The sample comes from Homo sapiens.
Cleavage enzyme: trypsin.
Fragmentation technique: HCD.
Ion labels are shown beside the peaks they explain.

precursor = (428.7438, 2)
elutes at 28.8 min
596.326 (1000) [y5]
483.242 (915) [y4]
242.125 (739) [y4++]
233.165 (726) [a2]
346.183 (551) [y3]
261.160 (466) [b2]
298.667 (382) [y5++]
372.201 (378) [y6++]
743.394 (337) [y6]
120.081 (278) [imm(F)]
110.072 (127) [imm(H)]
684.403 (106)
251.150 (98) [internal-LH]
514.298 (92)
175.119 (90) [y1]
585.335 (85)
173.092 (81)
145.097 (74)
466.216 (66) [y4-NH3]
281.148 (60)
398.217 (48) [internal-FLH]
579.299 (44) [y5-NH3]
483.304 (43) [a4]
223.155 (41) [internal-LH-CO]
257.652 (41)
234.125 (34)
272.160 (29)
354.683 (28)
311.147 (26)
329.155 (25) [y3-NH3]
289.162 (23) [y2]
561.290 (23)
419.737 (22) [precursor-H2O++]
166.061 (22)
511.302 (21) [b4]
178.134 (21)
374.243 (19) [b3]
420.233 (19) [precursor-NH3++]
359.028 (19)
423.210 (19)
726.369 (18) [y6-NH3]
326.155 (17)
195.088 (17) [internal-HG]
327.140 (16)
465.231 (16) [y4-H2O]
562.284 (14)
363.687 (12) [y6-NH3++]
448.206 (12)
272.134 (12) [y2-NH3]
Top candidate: IFLHGNR (prob. 50%); or LFLHGNR (prob. 50%)